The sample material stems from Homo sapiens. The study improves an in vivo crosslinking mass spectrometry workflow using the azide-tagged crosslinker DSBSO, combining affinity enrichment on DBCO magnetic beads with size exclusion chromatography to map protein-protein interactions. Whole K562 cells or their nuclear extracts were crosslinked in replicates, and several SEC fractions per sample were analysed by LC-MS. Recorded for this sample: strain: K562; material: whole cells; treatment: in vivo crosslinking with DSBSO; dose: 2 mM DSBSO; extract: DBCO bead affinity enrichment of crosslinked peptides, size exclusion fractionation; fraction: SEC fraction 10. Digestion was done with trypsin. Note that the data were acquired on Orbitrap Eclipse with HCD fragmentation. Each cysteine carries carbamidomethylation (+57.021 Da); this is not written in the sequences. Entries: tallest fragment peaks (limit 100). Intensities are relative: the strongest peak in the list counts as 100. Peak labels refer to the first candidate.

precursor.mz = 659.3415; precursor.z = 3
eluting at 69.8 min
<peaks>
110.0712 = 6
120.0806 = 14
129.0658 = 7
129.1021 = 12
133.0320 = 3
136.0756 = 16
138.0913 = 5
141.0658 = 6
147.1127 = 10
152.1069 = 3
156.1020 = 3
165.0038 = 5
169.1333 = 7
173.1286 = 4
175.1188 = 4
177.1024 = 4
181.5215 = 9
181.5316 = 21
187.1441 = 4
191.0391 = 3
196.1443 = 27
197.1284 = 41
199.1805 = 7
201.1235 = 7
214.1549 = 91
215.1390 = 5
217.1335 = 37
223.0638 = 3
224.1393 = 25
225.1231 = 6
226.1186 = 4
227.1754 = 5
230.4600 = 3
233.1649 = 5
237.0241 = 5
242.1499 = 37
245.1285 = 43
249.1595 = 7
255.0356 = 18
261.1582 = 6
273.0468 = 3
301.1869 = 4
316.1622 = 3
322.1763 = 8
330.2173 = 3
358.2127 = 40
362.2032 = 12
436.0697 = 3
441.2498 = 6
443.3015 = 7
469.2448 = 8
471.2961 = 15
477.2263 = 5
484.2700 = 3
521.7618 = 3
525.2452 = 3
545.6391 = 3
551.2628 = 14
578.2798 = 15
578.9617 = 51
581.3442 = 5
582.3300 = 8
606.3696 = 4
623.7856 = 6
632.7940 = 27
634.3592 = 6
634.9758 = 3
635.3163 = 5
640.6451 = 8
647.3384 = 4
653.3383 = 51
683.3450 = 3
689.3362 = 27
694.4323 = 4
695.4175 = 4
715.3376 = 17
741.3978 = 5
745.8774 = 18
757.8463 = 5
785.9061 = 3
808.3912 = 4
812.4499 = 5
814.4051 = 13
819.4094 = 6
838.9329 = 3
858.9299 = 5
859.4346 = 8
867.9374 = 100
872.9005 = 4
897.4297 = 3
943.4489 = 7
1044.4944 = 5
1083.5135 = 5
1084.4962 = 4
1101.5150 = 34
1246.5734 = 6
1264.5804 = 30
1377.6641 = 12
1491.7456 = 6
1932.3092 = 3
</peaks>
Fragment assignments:
110.0712 imm. H
120.0806 imm. F
129.1021 y1-18
136.0756 imm. Y
147.1127 y1
199.1805 int LL-28
214.1549 a2
217.1335 int PF-28
224.1393 b2-18
225.1231 b2-17
227.1754 int LL
242.1499 b2
245.1285 int PF
261.1582 y2
322.1763 b3-17
358.2127 int LPF
362.2032 y3
469.2448 b4-17
471.2961 int LPFL
477.2263 y4
551.2628 y10^2
578.2798 y5
578.9617 y15^3
581.3442 b5-18
582.3300 b5-17
623.7856 y11-18^2
632.7940 y11^2
634.3592 int PFLLY
653.3383 prec-18^3
689.3362 y12^2
694.4323 b6-18
695.4175 b6-17
715.3376 y6
741.3978 b13-18^2
745.8774 y13^2
814.4051 y7
819.4094 y14^2
858.9299 y15-18^2
859.4346 y15-18^2+i
867.9374 y15^2
943.4489 y8
1044.4944 y9
1083.5135 y10-18
1084.4962 y10-17
1101.5150 y10
1246.5734 y11-18
1264.5804 y11
1377.6641 y12
Proposed sequence: QLPFLLYGTEVHTDTNK
Reliability: 99%
Close rivals: none in contention
Modified residues: none
Monoisotopic mass: 1975.0051 Da
Precursor error: -1.2 ppm
Explained intensity: 74%
Species: Homo sapiens
Measured neutral mass: 1975.003 Da
Cleavage: one end was not made by the enzyme